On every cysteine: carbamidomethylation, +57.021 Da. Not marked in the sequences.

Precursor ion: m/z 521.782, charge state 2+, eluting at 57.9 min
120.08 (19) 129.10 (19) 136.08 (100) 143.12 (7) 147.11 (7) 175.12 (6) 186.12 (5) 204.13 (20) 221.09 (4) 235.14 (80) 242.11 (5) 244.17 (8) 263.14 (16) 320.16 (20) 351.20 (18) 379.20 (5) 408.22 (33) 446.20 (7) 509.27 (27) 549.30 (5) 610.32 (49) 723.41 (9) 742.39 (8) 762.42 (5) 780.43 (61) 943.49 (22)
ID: VYGITTGFGK
Certainty: very high, 99%
Modifications: none | Calculated mass: 1041.5495 Da | Intensity explained: 91% | Protein: Histidine ammonia-lyase (HAL, P42357) | Organism: Homo sapiens | Precursor neutral mass: 1041.549 Da | Residues the ladder does not order: none
Ion assignments:
* 136.08 = immonium Y
* 235.14 = a2
* 780.43 = y8
* 610.32 = y6
* 408.22 = y4
* 509.27 = y5
* 943.49 = y9
* 204.13 = y2
* 320.16 = b3
* 129.10 = y1-H2O
* 120.08 = immonium F
* 351.20 = y3
* 263.14 = b2
* 723.41 = y7
* 147.11 = y1
* 762.42 = y8-H2O
* 186.12 = y2-H2O
* 221.09 = internal YG

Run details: The origin of the sample is Homo sapiens. Sample conditions: clinical group: histologically normal; time: fetal; material: liver; extract: basic reversed-phase peptide fractionation; method: basic reversed-phase fractionation, LTQ Orbitrap Elite; fraction: 17. Fragmented by HCD.